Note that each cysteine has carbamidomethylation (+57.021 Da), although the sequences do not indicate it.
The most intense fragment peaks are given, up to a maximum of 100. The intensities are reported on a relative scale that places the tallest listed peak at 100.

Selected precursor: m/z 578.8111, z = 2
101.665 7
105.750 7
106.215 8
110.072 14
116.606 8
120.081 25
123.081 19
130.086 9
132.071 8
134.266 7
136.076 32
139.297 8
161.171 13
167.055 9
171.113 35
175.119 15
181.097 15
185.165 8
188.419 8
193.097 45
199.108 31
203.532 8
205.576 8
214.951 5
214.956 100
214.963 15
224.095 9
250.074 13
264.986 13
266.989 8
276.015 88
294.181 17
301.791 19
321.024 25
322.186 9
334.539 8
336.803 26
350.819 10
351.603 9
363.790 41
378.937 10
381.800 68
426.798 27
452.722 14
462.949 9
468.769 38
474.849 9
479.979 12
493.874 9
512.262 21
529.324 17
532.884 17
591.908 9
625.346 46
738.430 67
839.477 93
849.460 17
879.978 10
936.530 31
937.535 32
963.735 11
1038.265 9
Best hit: GYPTLLW(+3.99)FR (90%)
Mods: oxidation to kynurenine on W7; Matched intensity: 34%; Cleavages seen: 7 of 8; Source protein: Thioredoxin domain-containing protein 5 (TXNDC5, Q8NBS9); Order not shown by the fragments: G1-Y2
Marked peaks:
839.477	y6
738.430	y5
625.346	y4
193.097	a2
468.769	y7²⁺
136.076	immonium Y
937.535	y7 M+1
936.530	y7
120.081	immonium F
512.262	y3
175.119	y1
322.186	y2

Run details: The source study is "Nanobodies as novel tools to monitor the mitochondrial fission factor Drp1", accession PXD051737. Sample species: Homo sapiens. Conditions of this sample: strain: HEK293; material: cell lysate pull-down (bound fraction); extract: nanotrap immunoprecipitation. Digest: trypsin. MS used: Q Exactive HF. The software merged each recognised isotope cluster into one peak at charge 1.